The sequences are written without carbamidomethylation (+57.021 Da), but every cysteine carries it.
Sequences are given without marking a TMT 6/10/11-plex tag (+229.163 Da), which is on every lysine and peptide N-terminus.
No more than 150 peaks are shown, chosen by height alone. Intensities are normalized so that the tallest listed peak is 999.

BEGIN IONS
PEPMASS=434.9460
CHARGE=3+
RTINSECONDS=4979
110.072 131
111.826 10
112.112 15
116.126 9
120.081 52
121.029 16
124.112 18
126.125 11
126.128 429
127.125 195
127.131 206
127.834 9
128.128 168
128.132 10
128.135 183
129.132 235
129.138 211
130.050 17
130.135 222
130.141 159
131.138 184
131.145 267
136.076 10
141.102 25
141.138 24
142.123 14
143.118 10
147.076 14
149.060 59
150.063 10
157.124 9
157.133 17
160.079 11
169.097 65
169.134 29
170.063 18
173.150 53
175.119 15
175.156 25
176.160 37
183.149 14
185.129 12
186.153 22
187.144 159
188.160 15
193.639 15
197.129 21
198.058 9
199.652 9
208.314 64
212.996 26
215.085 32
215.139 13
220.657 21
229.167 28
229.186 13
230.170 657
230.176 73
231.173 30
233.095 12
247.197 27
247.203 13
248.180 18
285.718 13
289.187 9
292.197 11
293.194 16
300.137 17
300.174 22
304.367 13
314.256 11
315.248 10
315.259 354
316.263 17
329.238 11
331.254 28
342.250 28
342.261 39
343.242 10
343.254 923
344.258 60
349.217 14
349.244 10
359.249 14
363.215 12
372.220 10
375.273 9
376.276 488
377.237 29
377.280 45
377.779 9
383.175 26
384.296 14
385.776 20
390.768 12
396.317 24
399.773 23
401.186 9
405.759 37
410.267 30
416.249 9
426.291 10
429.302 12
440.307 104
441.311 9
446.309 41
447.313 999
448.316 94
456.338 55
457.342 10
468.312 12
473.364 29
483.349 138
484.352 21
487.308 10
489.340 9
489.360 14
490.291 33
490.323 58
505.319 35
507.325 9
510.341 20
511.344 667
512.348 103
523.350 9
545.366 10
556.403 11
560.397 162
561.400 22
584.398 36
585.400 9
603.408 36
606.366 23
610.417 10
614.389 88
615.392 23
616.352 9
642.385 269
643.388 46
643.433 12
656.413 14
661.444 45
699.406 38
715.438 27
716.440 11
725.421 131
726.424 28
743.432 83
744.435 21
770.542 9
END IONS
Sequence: IPAMTIAK, probability 99%
Modified residues: only the fixed ones; Monoisotopic mass: 1301.8147 Da; Mass error: +1.1 ppm; Intensity explained: 81%; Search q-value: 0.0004; Protein: 60 kDa heat shock protein, mitochondrial (HSPD1, P10809); Neutral mass: 1301.816 Da
Marked peaks:
reporter	126.125
reporter	126.128
reporter	127.125
reporter	127.131
reporter	128.128
reporter	128.132
reporter	128.135
reporter	129.132
reporter	129.138
reporter	130.135
reporter	130.141
reporter	131.138
reporter	131.145
internal PA-CO	141.102
internal IA-CO	157.133
internal PA	169.097
internal IA	185.129
internal TI-CO	187.144
internal TI-H2O	197.129
internal MT-H2O	215.085
internal TI	215.139
intact tag	230.170
intact tag isotope	231.173
internal MT	233.095
internal PAM	300.137
a1+	315.259
a1+ isotope	316.263
b1+	343.254
b1+ isotope	344.258
y1-NH3+	359.249
y1+	376.276
y1+ isotope	377.280
internal PAMT	401.186
y2-H2O+	429.302
b2+	440.307
b2+ isotope	441.311
y2+	447.313
y2+ isotope	448.316
a3+	483.349
a3+ isotope	484.352
b3+	511.344
b3+ isotope	512.348
y3+	560.397
y3+ isotope	561.400
a4+	614.389
a4+ isotope	615.392
b4+	642.385
b4+ isotope	643.388
y4-H2O+	643.433
y4+	661.444
a5+	715.438
a5+ isotope	716.440
b5-H2O+	725.421
b5-H2O+ isotope	726.424
b5+	743.432
b5+ isotope	744.435

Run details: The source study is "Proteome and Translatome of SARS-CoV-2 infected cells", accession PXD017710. The biological source of the sample is Homo sapiens. Conditions of this sample: run type: fraction series; material: cells; fraction: 7. Digested with trypsin. Fragmentation by HCD; spectra measured on Q Exactive HF.